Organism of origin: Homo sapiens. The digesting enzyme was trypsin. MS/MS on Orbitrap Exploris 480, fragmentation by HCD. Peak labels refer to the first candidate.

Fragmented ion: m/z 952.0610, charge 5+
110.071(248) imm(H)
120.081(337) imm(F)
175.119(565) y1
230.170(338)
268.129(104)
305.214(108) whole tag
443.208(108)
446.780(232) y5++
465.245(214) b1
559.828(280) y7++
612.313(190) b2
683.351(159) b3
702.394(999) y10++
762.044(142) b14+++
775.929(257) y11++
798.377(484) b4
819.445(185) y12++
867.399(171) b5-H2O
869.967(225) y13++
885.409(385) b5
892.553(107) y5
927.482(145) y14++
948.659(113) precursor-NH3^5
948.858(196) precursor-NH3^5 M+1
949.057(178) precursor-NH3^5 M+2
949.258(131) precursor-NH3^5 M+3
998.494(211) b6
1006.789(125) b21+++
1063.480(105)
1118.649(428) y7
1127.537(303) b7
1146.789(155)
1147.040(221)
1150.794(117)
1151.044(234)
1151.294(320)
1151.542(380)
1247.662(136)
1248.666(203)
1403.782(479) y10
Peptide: [TMTpro]-C[Carbamidomethyl]FADSLEQTNHEK[TMTpro]DSESSNDDTSFPSTPEGIK[TMTpro]DR
Est. probability: 90%
Mods: a TMTpro tag on the N-terminus, carbamidomethylation on C1, a TMTpro tag on K13 and a TMTpro tag on K32; Theoretical neutral mass: 4755.2664 Da; Matched intensity: 76%; Cleavages seen: 16 of 33; Organism: Homo sapiens; Precursor neutral mass: 4755.269 Da; Order taken from the database: Q8-D14, S15-D20, P25-T27, P28-E29, G30-D33